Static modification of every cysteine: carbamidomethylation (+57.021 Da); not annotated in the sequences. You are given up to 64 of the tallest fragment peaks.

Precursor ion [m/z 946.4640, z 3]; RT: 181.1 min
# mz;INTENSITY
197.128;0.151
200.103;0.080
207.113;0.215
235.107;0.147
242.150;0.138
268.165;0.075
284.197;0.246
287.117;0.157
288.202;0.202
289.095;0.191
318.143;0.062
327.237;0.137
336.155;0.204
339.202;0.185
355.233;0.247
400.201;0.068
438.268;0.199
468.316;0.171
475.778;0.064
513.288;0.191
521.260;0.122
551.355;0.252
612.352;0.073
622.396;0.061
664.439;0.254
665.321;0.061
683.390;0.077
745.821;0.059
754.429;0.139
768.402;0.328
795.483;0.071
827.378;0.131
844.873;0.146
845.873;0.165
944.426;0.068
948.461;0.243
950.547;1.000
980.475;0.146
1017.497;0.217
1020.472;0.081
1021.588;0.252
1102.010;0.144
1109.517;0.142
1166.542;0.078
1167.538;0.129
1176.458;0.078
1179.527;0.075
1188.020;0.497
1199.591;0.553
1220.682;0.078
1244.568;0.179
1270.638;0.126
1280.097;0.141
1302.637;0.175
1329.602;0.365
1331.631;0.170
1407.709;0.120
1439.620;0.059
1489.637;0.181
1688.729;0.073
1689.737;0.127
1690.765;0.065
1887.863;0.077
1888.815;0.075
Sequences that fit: {"AYTIYRPDEGYCQAQAPVAAVLLMH": 0.99}
PTMs: only the fixed ones; Calculated monoisotopic mass: 2836.3677 Da; Mass error: +0.9 ppm; Explained intensity: 57%; Backbone bonds with an ion: 18 of 24; Protein match: TBC1 domain family member 10B (TBC1D10B, Q4KMP7); Measured neutral mass: 2836.370 Da; Order not shown by the fragments: A1-Y2, I4-R6, P7-D8, P17-V18, M24-H25
Labelled peaks: int. PV at 197.128; int. QA at 200.103; a2 at 207.113; b2 at 235.107; int. VAA at 242.150; int. APV at 268.165; int. AVL at 284.197; y2 at 287.117; int. CQ at 289.095; b3-H2O at 318.143; b3 at 336.155; int. APVA at 339.202; int. AAVL at 355.233; y3 at 400.201; int. PVAAV at 438.268; y9^2 at 475.778; y4 at 513.288; int. PVAAVL at 551.355; y5 at 612.352; y6 at 683.390; y7 at 754.429; b6 at 768.402; b14^2 at 844.873; b16^2 at 944.426; y9 at 950.547; b8 at 980.475; y10 at 1021.588; b9 at 1109.517; b10 at 1166.542; y12 at 1220.682; b11 at 1329.602; b12 at 1489.637; b14 at 1688.729; b14+i at 1689.737

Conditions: Source species: Homo sapiens. Recorded for this sample: strain: LoVo. Peptide fragmentation: HCD.